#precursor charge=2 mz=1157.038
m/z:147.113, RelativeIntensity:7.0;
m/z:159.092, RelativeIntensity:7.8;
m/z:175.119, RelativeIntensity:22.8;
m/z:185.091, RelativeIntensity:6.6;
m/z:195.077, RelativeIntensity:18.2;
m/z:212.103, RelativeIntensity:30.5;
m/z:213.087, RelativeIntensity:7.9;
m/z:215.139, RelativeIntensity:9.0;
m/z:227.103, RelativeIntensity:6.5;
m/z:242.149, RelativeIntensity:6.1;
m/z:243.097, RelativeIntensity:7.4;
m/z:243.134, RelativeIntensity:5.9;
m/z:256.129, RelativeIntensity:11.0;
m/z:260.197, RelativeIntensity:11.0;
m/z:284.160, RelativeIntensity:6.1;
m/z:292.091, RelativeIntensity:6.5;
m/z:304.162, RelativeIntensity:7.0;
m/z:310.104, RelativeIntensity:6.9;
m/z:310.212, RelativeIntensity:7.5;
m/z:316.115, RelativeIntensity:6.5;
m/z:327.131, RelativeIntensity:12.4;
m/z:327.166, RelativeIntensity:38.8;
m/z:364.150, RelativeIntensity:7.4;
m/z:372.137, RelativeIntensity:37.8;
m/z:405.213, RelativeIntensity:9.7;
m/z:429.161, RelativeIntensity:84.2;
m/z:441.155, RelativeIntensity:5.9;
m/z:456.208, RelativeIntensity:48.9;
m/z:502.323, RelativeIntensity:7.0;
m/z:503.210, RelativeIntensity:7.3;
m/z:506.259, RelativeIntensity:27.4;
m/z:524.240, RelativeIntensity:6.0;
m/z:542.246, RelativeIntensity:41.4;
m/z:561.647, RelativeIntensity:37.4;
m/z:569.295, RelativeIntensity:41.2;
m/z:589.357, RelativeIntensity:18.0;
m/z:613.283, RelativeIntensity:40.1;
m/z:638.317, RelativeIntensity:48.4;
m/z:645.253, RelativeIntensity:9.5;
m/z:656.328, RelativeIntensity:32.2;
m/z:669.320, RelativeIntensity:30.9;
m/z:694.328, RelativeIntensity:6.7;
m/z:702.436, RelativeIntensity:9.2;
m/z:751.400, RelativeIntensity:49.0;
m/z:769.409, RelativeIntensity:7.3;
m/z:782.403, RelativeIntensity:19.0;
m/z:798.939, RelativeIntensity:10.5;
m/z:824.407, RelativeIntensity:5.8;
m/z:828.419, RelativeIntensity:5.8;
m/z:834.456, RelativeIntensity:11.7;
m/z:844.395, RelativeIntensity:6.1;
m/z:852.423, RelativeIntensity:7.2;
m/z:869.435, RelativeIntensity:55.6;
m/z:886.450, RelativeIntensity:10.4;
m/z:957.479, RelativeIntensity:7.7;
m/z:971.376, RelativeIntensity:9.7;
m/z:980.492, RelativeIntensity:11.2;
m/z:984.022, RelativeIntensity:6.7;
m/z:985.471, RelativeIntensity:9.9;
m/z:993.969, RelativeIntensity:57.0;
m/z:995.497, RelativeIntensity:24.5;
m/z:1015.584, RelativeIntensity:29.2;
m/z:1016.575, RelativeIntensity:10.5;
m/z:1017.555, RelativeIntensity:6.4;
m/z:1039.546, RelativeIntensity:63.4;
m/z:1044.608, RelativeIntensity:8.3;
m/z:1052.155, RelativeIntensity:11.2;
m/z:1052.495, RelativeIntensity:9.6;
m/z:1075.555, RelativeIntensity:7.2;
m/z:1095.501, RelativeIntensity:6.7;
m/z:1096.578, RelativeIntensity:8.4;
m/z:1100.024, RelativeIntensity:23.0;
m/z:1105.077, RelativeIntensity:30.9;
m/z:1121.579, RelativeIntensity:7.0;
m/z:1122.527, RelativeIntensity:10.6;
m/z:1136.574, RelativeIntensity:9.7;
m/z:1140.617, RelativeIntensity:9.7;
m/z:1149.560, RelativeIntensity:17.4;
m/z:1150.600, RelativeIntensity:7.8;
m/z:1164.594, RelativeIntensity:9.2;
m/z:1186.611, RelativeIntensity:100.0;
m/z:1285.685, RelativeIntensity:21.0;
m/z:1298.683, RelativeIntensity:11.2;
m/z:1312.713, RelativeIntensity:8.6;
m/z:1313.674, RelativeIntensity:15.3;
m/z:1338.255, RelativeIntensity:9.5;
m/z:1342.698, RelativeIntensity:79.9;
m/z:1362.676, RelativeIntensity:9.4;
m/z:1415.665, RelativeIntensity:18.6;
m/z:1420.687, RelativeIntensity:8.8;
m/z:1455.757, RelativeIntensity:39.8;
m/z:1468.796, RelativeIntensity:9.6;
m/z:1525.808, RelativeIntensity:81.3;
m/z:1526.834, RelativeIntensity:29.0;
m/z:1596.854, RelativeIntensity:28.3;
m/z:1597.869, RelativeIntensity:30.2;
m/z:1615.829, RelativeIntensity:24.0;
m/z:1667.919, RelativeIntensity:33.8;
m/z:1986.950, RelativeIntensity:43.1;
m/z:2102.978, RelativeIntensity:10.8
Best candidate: NPDPNC[+57.0215]C[+57.0215]LGVFGLSLYTTER [0.99]
Theoretical neutral mass: 2312.0566 Da
Bonds covered: 15 of 19
Species: Homo sapiens
Measured neutral mass: 2312.061 Da
Fragment matches: 175.119 -> y1; 195.077 -> b2-NH3; 212.103 -> b2; 304.162 -> y2; 310.104 -> b3-NH3; 327.131 -> b3; 372.137 -> internal PNC[+57.0215]; 405.213 -> y3; 506.259 -> y4; 645.253 -> internal PNC[+57.0215]C[+57.0215]L; 669.320 -> y5; 782.403 -> y6; 852.423 -> y7-NH3; 869.435 -> y7; 971.376 -> b8; 985.471 -> y17-NH3²⁺; 993.969 -> y17²⁺; 1039.546 -> y9; 1100.024 -> y19²⁺; 1186.611 -> y10; 1285.685 -> y11; 1342.698 -> y12; 1615.829 -> y14; 1986.950 -> y17

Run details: Sampled organism(s): Homo sapiens. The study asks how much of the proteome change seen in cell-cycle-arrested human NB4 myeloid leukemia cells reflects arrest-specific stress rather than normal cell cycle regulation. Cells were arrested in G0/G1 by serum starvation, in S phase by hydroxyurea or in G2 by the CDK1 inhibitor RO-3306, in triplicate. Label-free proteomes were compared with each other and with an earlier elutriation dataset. Sample conditions: strain: NB4; material: cells; medium: RPMI-1640; method: label-free nanoLC-MS/MS, Q Exactive, Top10 HCD. The technique used to fragment the peptides was HCD.